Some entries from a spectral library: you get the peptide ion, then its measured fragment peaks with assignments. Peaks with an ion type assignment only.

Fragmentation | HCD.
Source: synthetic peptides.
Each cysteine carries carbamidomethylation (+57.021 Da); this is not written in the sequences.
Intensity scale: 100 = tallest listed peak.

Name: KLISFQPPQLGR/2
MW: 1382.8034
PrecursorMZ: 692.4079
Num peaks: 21
120.080 4 immonium F
175.118 7 y1
242.186 10 b2
337.259 4 b3-18
355.269 17 b3
442.301 6 b4
476.250 3 internal ISFQ
570.334 6 y5
571.822 4 y10^2+
589.370 11 b5
628.360 5 y11^2+
667.387 100 y6
683.894 17 precursor-17^2+
699.417 3 b6-18
700.405 5 b6-17
717.429 37 b6
795.447 24 y7
942.515 17 y8
1029.545 46 y9
1142.629 32 y10
1255.714 12 y11
How sure: almost certain

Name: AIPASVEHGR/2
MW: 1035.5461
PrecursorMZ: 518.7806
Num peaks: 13
157.134 7 a2
169.097 2 internal PA
185.128 3 b2
342.675 2 y6^2+
369.200 1 y3
378.194 1 y7^2+
417.714 3 y8-18^2+
426.719 100 y8^2+
498.242 2 y4
597.311 1 y5
684.343 5 y6
755.380 3 y7
852.432 13 y8
How sure: almost certain